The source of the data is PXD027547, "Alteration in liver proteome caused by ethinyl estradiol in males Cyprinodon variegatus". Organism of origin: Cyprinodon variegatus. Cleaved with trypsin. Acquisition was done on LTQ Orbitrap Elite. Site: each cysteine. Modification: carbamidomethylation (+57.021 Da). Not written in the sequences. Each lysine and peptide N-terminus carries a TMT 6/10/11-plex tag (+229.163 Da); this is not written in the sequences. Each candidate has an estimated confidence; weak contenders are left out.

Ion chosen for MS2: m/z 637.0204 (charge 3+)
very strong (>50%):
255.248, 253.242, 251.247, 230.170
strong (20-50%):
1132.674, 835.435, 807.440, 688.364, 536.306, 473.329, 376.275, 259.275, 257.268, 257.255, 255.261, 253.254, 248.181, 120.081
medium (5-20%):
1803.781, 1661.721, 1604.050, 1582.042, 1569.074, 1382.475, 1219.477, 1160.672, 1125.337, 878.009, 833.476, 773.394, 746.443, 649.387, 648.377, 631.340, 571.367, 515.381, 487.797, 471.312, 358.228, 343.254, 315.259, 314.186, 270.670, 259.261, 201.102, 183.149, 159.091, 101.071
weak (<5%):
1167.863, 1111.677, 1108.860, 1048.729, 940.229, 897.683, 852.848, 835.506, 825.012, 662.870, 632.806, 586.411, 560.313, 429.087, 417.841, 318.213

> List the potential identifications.
QLCGFLQSPLCK, very high, 99%

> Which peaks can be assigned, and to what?
101.071  immonium Q
120.081  immonium F
230.170  cleaved tag
358.228  b1
376.275  y1
471.312  b2
536.306  y2
631.340  b3
649.387  y3
688.364  b4
746.443  y4
807.440  a5
833.476  y5
835.435  b5

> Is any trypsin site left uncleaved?
None present.

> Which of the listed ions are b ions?
b1, b2, b3, b4 and b5.

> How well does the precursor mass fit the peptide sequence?
The mass error is +1.4 ppm, as the calculated m/z is 637.0195.